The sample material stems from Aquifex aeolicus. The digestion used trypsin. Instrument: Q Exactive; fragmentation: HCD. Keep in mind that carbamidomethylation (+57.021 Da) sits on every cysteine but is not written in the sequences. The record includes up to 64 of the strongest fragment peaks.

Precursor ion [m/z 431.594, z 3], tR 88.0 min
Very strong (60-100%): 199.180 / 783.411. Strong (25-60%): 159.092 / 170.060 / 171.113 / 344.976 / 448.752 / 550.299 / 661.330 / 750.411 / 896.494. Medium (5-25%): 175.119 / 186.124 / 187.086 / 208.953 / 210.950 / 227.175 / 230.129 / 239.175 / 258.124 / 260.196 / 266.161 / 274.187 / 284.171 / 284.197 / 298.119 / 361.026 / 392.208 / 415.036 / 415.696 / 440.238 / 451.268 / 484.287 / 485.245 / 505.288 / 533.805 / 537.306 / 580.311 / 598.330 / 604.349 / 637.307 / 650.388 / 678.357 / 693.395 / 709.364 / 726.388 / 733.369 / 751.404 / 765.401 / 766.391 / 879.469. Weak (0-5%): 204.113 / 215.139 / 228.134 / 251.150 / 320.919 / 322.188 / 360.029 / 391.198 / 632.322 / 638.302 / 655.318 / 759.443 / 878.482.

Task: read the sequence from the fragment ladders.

Precursor at m/z 431.594 and 3+, hence neutral mass 1291.760 Da.

From a start of water plus a proton (19.018), the y ions read from the C-terminal end:
y2 284.171: +265.153 = a gap that could be H + K
y4 484.287: +200.116 = a gap that could be L/I + S, or T + V
y5 598.330: +114.043 = N
y6 726.388: +128.058 = Q
y7 783.411: +57.023 = G
y8 896.494: +113.083 = L/I
Last y ion to MH+: 396.27 = a gap, not read here

b ladder from the N-terminus, baseline proton = 1.007:
b2 227.175: +226.168 = a mass that would fit L/I + L/I
b3 284.197: +57.022 = G

Joining the ladders at b 284.197 and y 896.494: 113.08 = L/I

What the steps support is (226.168 Da)GLLGQN(200.116 Da)(265.153 Da); they leave the rest open. Read L as L or I.

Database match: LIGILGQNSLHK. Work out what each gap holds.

Gap 226.168 -> LI (226.168)
Gap 200.116 -> SL (200.116)
Gap 265.153 -> HK (265.154)
The whole peptide comes to 1291.761 Da, against 1291.760 measured.

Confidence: 0.99
Fragment matches:
171.113: internal-IG
199.180: a_2+
227.175: b_2+
251.150: internal-LH
266.161: y_2-H2O+
284.171: y_2+
284.197: b_3+
392.208: y_7++
440.238: y_8-NH3++
448.752: y_8++
484.287: y_4+
505.288: y_9++
533.805: y_10++
598.330: y_5+
709.364: y_6-NH3+
726.388: y_6+
765.401: y_7-H2O+
766.391: y_7-NH3+
783.411: y_7+
878.482: y_8-H2O+
879.469: y_8-NH3+
896.494: y_8+